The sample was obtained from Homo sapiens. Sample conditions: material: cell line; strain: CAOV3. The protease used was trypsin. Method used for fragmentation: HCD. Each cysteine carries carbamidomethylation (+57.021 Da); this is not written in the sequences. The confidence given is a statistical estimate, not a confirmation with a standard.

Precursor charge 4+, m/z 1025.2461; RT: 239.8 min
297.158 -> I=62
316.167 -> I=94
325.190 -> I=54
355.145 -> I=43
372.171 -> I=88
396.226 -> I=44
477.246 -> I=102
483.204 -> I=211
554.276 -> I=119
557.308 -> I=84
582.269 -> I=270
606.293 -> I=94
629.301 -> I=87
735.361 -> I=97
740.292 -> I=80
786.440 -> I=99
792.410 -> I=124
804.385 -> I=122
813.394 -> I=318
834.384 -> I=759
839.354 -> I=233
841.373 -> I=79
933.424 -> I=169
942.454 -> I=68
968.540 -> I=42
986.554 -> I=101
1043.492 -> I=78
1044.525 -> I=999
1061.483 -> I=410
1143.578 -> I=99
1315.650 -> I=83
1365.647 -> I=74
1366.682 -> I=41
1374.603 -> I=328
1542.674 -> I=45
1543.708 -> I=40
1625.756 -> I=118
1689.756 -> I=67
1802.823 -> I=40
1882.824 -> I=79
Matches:
1) HQPTGPWEQPSEPAFIQTALPCPPCQVPIPMECLGK (prob. 90%)
Modified residues: only the fixed ones | Monoisotopic mass: 4096.9308 Da | Error: +6.0 ppm | Explained intensity: 74% | Protein: NF-X1-type zinc finger protein NFXL1 (NFXL1, Q6ZNB6) | Taxon: Homo sapiens | Precursor neutral mass: 4096.955 Da | Residues whose order the peaks leave open: H1-W7, P10-E12, P13-A14, Q17-C22, P23-Q26, P28-I29, P30-M31, C33-K36
Peak labels: {"477.246": "y4", "606.293": "y5", "834.384": "y7", "1044.525": "y9", "1143.578": "y10", "1625.756": "y14", "813.394": "y14^2", "804.385": "b7", "933.424": "b8", "1061.483": "b9", "1374.603": "b12", "1542.674": "b14", "1689.756": "b15", "1802.823": "b16", "1043.492": "b19-NH3^2", "1882.824": "b33-NH3^2", "316.167": "internal PAF", "355.145": "internal PCP", "483.204": "internal PPCQ", "557.308": "internal PAFIQ", "582.269": "internal PPCQV"}